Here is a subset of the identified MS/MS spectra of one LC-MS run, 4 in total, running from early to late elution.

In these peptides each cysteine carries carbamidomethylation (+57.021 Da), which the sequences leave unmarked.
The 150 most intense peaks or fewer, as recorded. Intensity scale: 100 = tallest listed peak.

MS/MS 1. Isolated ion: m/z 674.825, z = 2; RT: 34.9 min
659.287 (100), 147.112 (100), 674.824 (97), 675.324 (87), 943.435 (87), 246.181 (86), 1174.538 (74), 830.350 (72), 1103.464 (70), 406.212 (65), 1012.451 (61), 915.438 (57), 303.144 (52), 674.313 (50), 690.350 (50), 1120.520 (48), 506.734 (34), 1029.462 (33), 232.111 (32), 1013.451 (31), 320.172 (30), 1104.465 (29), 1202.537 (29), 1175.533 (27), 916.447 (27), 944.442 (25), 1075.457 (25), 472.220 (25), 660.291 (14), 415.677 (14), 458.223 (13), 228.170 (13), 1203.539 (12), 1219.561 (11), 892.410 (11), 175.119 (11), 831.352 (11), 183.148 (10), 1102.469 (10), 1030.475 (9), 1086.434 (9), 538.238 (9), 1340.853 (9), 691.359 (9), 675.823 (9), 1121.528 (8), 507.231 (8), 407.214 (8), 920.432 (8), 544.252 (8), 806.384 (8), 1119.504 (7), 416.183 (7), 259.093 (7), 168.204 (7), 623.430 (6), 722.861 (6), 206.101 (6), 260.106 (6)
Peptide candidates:
#1 YRHSDGNLCVK 0.99
Fragment matches: 147.112 y(1) | 246.181 y(2) | 406.212 y(3) | 690.350 y(6) | 892.410 y(8) | 1029.462 y(9) | 320.172 b(2) | 544.252 b(4) | 659.287 b(5) | 830.350 b(7) | 415.677 b(7)²⁺ | 943.435 b(8) | 472.220 b(8)²⁺ | 1103.464 b(9) | 1202.537 b(10) | 228.170 y(2)-H2O | 1012.451 y(9)-NH3 | 506.734 y(9)-NH3²⁺ | 303.144 b(2)-NH3 | 1086.434 b(9)-NH3 | 915.438 a(8) | 1174.538 a(10) | 674.824 prec²⁺ | 232.111 int. CV-CO | 260.106 int. CV | 407.214 y(3)+i | 507.231 y(9)-NH3²⁺+i | 660.291 b(5)+i | 675.324 prec²⁺+i | 675.823 prec²⁺+2i | 691.359 y(6)+i | 831.352 b(7)+i | 916.447 a(8)+i | 944.442 b(8)+i | 1013.451 y(9)-NH3+i | 1104.465 b(9)+i | 1175.533 a(10)+i | 1203.539 b(10)+i

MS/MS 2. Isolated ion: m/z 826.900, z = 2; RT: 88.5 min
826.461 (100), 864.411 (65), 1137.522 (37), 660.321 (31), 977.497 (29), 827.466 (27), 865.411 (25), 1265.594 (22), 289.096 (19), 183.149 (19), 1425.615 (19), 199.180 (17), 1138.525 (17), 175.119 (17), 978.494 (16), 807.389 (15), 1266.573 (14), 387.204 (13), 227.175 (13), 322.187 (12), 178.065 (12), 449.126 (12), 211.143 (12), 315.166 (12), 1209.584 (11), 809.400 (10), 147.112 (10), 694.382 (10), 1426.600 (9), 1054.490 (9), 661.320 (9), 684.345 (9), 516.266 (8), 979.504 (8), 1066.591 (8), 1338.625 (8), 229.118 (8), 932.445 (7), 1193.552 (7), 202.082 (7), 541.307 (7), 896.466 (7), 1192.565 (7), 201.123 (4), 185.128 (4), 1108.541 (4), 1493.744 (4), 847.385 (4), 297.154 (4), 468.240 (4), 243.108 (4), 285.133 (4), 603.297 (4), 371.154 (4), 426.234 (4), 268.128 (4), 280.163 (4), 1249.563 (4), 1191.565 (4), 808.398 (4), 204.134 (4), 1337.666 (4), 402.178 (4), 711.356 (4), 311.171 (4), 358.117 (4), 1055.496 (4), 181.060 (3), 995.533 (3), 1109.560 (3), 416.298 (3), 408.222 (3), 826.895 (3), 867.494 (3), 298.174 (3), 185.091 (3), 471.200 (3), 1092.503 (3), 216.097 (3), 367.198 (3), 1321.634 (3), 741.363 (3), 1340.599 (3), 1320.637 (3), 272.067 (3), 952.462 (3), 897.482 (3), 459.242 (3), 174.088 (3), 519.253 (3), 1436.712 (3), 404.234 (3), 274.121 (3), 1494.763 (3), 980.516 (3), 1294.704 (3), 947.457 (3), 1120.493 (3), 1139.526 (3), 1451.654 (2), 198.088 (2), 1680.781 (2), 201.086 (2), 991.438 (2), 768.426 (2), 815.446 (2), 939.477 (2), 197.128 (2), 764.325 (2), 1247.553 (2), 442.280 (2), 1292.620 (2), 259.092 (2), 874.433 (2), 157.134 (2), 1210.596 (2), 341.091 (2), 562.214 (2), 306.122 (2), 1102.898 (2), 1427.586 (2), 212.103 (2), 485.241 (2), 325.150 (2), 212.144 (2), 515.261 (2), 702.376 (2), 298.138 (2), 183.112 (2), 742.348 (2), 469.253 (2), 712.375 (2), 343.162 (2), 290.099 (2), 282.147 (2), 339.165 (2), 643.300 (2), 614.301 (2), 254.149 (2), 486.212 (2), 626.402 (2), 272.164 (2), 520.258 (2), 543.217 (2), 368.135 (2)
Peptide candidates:
#1 NSIFHDIDGSVTGYK 0.90
Fragment matches: 147.112 y(1) | 367.198 y(3) | 468.240 y(4) | 711.356 y(7) | 939.477 y(9) | 1054.490 y(10) | 1191.565 y(11) | 1338.625 y(12) | 202.082 b(2) | 315.166 b(3) | 1320.637 y(12)-H2O | 297.154 b(3)-H2O | 298.138 b(3)-NH3 | 809.400 b(7)-H2O | 174.088 a(2) | 826.895 prec²⁺ | 1055.496 y(10)+i | 1321.634 y(12)-H2O+i
Looks chimeric with: LLCQCLGFGSGHFR (2+, m/z 826.40): 175.119 y(1) | 227.175 b(2) | 322.187 y(2) | 387.204 b(3) | 459.242 y(3) | 515.261 b(4) | 516.266 y(4) | 603.297 y(5) | 660.321 y(6) | 807.389 y(7) | 864.411 y(8) | 977.497 y(9) | 1137.522 y(10) | 1425.615 y(12)

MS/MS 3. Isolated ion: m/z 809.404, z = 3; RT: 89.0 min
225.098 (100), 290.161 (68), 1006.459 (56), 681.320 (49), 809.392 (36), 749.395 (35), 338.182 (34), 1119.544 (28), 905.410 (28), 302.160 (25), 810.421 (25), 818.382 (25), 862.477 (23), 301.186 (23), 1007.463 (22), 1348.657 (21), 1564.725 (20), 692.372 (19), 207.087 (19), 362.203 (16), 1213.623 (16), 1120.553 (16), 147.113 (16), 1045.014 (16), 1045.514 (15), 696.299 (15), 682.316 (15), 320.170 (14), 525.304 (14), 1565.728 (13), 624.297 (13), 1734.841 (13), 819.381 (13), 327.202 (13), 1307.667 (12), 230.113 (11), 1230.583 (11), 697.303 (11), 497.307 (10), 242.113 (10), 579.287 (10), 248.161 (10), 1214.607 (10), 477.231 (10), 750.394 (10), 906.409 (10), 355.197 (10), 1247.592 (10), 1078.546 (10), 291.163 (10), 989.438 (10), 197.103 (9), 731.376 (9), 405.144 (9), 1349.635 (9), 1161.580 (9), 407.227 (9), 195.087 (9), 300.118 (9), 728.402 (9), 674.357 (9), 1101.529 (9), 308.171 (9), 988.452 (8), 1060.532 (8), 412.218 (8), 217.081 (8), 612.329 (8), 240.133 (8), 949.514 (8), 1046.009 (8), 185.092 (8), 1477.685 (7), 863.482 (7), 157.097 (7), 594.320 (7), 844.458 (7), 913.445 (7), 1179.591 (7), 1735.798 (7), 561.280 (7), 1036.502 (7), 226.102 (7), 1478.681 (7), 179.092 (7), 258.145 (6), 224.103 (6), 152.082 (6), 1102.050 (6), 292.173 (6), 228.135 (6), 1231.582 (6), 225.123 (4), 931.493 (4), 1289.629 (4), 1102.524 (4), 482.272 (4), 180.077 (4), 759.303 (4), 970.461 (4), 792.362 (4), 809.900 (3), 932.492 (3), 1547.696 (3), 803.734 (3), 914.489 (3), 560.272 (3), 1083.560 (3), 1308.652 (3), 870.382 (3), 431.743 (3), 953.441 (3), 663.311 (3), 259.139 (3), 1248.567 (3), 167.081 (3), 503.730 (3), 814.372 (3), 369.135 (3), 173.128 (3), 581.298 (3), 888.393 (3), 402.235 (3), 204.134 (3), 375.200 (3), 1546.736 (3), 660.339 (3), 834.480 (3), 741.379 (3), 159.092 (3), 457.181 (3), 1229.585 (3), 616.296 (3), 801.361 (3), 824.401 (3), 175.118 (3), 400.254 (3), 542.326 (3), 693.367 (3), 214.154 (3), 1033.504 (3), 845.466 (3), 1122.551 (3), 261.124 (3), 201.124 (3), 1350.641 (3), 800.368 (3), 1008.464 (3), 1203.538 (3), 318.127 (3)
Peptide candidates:
#1 HSLPSGLGLSETQITSHGFDNTK 0.99
Fragment matches: 147.113 y(1) | 248.161 y(2) | 362.203 y(3) | 477.231 y(4) | 624.297 y(5) | 681.320 y(6) | 818.382 y(7) | 905.410 y(8) | 1006.459 y(9) | 503.730 y(9)²⁺ | 1119.544 y(10) | 560.272 y(10)²⁺ | 1247.592 y(11) | 1348.657 y(12) | 1477.685 y(13) | 1564.725 y(14) | 1734.841 y(16) | 1045.014 y(20)²⁺ | 225.098 b(2) | 338.182 b(3) | 579.287 b(6) | 692.372 b(7) | 749.395 b(8) | 375.200 b(8)²⁺ | 862.477 b(9) | 431.743 b(9)²⁺ | 949.514 b(10) | 1078.546 b(11) | 1179.591 b(12) | 1307.667 b(13) | 230.113 y(4)-H2O²⁺ | 663.311 y(6)-H2O | 800.368 y(7)-H2O | 801.361 y(7)-NH3 | 888.393 y(8)-NH3 | 988.452 y(9)-H2O | 989.438 y(9)-NH3 | 1101.529 y(10)-H2O | 1229.585 y(11)-H2O | 1230.583 y(11)-NH3 | 1547.696 y(14)-NH3 | 1036.502 y(20)-NH3²⁺ | 207.087 b(2)-H2O | 320.170 b(3)-H2O | 561.280 b(6)-H2O | 674.357 b(7)-H2O | 731.376 b(8)-H2O | 844.458 b(9)-H2O | 931.493 b(10)-H2O | 1060.532 b(11)-H2O | 1161.580 b(12)-H2O | 581.298 b(12)-H2O²⁺ | 197.103 a(2) | 834.480 a(9) | 803.734 prec-NH3³⁺ | 157.097 int. PS-CO | 167.081 int. PS-H2O | 173.128 int. SL-CO | 185.092 int. PS | 195.087 int. HG | 201.124 int. SL | 217.081 int. SE | 224.103 int. PSG-H2O | 228.135 int. GLG | 240.133 int. SGL-H2O | 242.113 int. PSG | 258.145 int. SGL | 300.118 int. SET-H2O | 318.127 int. SET | 355.197 int. LPSG | 412.218 int. PSGLG | 457.181 int. HGFD | 525.304 int. PSGLGL | 226.102 b(2)+i | 750.394 b(8)+i | 819.381 y(7)+i | 845.466 b(9)-H2O+i | 863.482 b(9)+i | 906.409 y(8)+i | 932.492 b(10)-H2O+i | 1007.463 y(9)+i | 1008.464 y(9)+2i | 1045.514 y(20)²⁺+i | 1046.009 y(20)²⁺+2i | 1102.524 y(10)-H2O+i | 1120.553 y(10)+i | 1231.582 y(11)-NH3+i | 1478.681 y(13)+i | 1565.728 y(14)+i

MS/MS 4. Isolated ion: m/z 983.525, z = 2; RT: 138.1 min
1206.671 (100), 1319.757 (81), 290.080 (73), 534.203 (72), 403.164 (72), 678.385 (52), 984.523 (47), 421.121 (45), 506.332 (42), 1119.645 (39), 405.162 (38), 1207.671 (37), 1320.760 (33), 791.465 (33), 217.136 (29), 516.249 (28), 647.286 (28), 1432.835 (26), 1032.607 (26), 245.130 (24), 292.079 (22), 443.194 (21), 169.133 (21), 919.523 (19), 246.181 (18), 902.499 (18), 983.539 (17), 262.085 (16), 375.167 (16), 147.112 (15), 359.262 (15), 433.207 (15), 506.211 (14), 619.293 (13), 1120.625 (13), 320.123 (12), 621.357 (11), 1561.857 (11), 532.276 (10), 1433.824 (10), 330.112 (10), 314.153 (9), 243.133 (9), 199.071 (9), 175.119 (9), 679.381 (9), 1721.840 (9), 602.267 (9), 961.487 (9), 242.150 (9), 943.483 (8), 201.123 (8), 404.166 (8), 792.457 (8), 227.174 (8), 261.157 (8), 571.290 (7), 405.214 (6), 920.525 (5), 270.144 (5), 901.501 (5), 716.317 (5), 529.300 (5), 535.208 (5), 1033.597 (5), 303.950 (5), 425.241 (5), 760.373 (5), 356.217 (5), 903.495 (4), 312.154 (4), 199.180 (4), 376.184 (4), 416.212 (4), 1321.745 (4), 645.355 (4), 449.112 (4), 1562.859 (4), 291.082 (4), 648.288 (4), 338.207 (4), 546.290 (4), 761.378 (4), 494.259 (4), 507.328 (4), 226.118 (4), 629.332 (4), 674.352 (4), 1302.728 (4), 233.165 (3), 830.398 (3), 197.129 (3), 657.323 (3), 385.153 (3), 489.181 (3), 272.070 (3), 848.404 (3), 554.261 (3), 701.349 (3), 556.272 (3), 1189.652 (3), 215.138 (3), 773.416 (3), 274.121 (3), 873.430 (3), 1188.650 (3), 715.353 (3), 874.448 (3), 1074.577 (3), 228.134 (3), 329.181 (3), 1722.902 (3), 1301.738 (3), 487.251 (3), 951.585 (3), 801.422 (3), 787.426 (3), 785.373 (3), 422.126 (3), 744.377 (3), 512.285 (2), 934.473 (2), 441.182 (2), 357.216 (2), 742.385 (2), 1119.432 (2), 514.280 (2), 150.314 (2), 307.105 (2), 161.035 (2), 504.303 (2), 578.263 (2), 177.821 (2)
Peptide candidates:
#1 IMCEILSSLQIGDFLVK 0.99
Fragment matches: 147.112 y(1) | 246.181 y(2) | 359.262 y(3) | 506.332 y(4) | 621.357 y(5) | 678.385 y(6) | 791.465 y(7) | 919.523 y(8) | 1032.607 y(9) | 1119.645 y(10) | 1206.671 y(11) | 1319.757 y(12) | 1432.835 y(13) | 245.130 b(2) | 405.162 b(3) | 534.203 b(4) | 647.286 b(5) | 760.373 b(6) | 901.501 y(8)-H2O | 902.499 y(8)-NH3 | 1188.650 y(11)-H2O | 1189.652 y(11)-NH3 | 1301.738 y(12)-H2O | 1302.728 y(12)-NH3 | 217.136 a(2) | 506.211 a(4) | 619.293 a(5) | 199.180 int. IL-CO | 201.123 int. LS | 215.138 int. EI-CO | 227.174 int. IL | 233.165 int. FL-CO | 242.150 int. LQ | 243.133 int. EI | 261.157 int. FL | 262.085 int. CE-CO | 272.070 int. CE-H2O | 290.080 int. CE | 292.079 int. MC | 320.123 int. GDF | 329.181 int. SLQ | 338.207 int. EIL-H2O | 356.217 int. EIL | 376.184 int. DFL | 385.153 int. CEI-H2O | 403.164 int. CEI | 416.212 int. SSLQ | 421.121 int. MCE | 433.207 int. IGDF | 516.249 int. CEIL | 291.082 int. CE+i | 404.166 int. CEI+i | 422.126 int. MCE+i | 535.208 b(4)+i | 648.288 b(5)+i | 761.378 b(6)+i | 903.495 y(8)-NH3+i | 920.525 y(8)+i | 1207.671 y(11)+i | 1320.760 y(12)+i

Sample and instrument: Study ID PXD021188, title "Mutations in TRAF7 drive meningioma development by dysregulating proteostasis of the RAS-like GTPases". Organism of origin: Homo sapiens. The sample: material: primary meningeal cells; extract: tryptic digest, total proteome. The protease here was trypsin. The spectra were recorded on Q Exactive HF.